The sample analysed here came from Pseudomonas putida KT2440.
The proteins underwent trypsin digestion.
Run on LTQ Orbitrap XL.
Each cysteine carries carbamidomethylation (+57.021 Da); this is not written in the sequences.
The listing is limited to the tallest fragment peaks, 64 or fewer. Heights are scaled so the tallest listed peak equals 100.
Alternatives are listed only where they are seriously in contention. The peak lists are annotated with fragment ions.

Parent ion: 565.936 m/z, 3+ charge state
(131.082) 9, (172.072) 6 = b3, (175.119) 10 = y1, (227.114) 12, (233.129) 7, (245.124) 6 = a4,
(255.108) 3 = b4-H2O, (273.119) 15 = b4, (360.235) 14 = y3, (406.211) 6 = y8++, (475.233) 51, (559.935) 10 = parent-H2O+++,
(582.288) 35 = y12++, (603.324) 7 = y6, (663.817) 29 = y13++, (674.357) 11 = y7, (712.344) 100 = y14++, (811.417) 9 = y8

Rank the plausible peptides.
  GGGTPYGASHHAGADGKR, probability 99%

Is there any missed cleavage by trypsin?
1, after K17.